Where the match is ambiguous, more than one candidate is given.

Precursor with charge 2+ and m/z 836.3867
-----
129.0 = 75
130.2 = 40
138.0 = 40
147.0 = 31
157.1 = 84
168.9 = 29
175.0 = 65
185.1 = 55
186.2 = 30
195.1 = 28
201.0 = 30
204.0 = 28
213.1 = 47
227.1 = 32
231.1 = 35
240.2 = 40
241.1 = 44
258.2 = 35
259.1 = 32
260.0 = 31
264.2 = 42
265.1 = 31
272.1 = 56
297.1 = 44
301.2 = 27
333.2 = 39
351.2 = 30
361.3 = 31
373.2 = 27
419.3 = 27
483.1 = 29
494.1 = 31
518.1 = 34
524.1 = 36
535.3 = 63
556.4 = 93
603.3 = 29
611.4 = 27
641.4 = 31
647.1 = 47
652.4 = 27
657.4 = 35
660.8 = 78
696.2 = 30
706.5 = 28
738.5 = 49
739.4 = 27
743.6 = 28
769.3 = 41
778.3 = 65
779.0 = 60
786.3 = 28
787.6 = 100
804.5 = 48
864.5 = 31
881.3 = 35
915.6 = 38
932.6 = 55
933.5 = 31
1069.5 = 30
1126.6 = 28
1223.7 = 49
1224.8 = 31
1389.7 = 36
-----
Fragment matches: y1 +R at 175.0, y2 +P at 272.1, y3 +F at 419.3, y7 at 804.5, y8 +Q at 932.6, y9 +H at 1069.5, y9^2 at 535.3, y10 +G at 1126.6, y11 +P at 1223.7, y12^2 +S[Phospho] at 696.2, b2 +SP at 185.1, b6 at 603.3, y12-98^2 at 647.1, y13-98 at 1389.7, b3-18 at 264.2, b4-98 at 351.2, a2 or y1-18 at 157.1, parent-98^2 at 787.6, y8+i at 933.5, y11+i at 1224.8
Match: SPPS[Phospho]PGHQSVQAFPR [firm]
PTMs: phosphorylation on S4 | Formula: C70H107N22O24P | Calculated monoisotopic mass: 1670.7566 Da | Precursor mass error: +1.3 ppm | Share of listed intensity explained: 36% | From protein: Serine/threonine-protein kinase LMTK1 (Aatk, Q80YE4) | Residues: 1032-1046 | Order taken from the database: S1-P2, S9-A12

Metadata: Organism: Mus musculus. Measured on Orbitrap Fusion Lumos. Fragment masses are of low resolution, good to about 0.5 m/z.